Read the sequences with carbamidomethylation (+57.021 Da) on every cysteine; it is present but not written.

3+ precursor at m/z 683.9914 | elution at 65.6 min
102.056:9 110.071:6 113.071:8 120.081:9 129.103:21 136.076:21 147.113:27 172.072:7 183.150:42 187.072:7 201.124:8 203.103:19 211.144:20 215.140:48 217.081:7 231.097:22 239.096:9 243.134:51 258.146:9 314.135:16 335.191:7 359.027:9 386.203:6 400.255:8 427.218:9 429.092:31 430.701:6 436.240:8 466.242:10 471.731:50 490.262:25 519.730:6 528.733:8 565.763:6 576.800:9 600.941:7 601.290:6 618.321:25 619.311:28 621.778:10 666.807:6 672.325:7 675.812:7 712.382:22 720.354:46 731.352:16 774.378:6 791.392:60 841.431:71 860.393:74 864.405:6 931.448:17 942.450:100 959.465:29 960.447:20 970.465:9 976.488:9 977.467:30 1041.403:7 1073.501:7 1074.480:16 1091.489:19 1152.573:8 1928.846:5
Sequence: GMSRLGEEVNGEATESQQK
Confidence: very strong
Alternative assignments: none
Molecular formula: C81H136N26O34S
Calculated mass: 2048.9433 Da
Precursor error: +4.4 ppm
Bonds covered: 11 of 18
Protein's organism: Homo sapiens
Observed mass: 2048.952 Da
Ions assigned: 102.06 = immonium E | 129.10 = y1-H2O | 147.11 = y1 | 172.07 = internal NG | 187.07 = internal GE | 203.10 = internal TE-CO | 217.08 = internal ES | 231.10 = internal TE | 258.15 = y2-NH3 | 386.20 = y3-NH3 | 430.70 = b8^2 | 490.26 = y4 | 565.76 = b11^2 | 601.29 = y5-H2O | 619.31 = y5 | 621.78 = b12-NH3^2 | 720.35 = y6 | 731.35 = b7 | 791.39 = y7 | 860.39 = b8 | 931.45 = y17^2 | 959.47 = b9 | 1073.50 = b10 | 1074.48 = y10-NH3 | 1091.49 = y10

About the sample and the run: The biological material was derived from Homo sapiens. Sample details: material: colorectal tissue, microdissected cells (FFPE); clinical group: adenoma. Digestion was done with trypsin. For these spectra the fragmentation method was HCD.